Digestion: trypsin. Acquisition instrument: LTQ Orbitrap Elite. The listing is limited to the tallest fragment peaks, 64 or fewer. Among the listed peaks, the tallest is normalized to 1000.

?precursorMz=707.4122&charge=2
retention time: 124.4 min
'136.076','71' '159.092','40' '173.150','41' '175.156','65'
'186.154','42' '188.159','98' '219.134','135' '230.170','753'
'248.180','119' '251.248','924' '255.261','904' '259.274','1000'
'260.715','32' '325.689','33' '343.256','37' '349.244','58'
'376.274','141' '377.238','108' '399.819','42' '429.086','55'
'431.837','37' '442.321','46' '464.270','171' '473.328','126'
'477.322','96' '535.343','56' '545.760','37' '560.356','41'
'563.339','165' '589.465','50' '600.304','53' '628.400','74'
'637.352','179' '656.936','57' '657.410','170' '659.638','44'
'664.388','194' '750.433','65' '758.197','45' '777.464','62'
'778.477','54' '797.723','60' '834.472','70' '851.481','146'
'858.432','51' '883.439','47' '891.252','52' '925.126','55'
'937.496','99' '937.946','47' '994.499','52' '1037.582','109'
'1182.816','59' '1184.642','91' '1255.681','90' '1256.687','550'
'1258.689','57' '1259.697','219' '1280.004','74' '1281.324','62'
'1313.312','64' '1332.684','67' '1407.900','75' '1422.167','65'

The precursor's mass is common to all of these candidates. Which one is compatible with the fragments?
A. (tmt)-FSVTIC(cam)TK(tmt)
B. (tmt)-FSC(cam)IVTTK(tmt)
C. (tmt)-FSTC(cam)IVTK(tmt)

Selected: A, (tmt)-FSVTIC(cam)TK(tmt). b and y ions with a match: 12 for A, 6 for B and 6 for C.

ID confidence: 99%
Fragment assignments:
- y1 +K(tmt), 376.274
- y2 +T, 477.322
- y3 +C(cam), 637.352
- y4 +I, 750.433
- y5 +T, 851.481
- y7 +SV, 1037.582
- b1 +(tmt)-F, 377.238
- b2 +S, 464.270
- b3 +V, 563.339
- b4 +T, 664.388
- b5 +I, 777.464
- b6 +C(cam), 937.496
- a1, 349.244
- a3, 535.343
- tag ion, 230.170